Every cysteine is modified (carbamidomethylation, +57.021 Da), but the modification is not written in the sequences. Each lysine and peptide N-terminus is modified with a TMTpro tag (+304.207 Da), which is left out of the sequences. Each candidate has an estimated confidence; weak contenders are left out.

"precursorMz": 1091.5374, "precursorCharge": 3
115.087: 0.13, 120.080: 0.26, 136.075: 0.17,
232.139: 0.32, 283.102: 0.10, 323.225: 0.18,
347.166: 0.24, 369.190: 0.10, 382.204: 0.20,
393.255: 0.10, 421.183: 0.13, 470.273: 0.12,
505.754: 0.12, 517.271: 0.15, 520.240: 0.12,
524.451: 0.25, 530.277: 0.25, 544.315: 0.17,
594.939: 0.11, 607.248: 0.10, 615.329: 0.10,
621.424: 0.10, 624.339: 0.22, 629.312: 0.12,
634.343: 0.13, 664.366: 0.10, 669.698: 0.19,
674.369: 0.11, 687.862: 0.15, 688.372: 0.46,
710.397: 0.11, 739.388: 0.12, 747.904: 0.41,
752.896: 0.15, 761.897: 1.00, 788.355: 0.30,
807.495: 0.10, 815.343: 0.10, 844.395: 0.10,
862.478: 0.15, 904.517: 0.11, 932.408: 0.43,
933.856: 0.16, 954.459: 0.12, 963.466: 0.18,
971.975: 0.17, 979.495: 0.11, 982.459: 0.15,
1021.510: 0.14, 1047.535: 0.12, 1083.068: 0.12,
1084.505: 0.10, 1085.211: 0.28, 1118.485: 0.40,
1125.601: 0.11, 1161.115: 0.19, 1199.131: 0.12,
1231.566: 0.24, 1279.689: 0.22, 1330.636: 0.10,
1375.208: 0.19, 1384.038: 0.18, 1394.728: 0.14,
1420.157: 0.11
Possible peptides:
1) FSSHVGGTLGQFYQEVLWGSPAASDDGR [90%]
Molecular formula: C140[13C]7H215N37[15N]2O46
Monoisotopic mass: 3271.5859 Da
Share of listed intensity explained: 48%
Order taken from the database: F1-H4, G6-G10, Y13-E15, G19-S20, P21-D25, G27-R28
Interpreted peaks:
y2: 232.139
y3: 347.166
y8: 788.355
y10: 932.408
y11: 1118.485
y12: 1231.566
y13: 1330.636
b4(2+): 382.204
b5: 862.478
b10(2+): 624.339
b11(2+): 688.372
b12(2+): 761.897
b15(2+): 971.975
b16(2+): 1021.510
b8-H2O(2+): 530.277
b10-H2O(2+): 615.329
b12-H2O(2+): 752.896
b15-NH3(2+): 963.466
internal YQEV: 520.240
immonium F: 120.080
immonium Y: 136.075

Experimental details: The biological material was derived from Homo sapiens. Recorded for this sample: run type: fraction series; material: spinal cord tissue; extract: high-pH reversed-phase peptide fraction; fraction: 05. Protein cleavage by trypsin. Which instrument and fragmentation? Orbitrap Astral and HCD.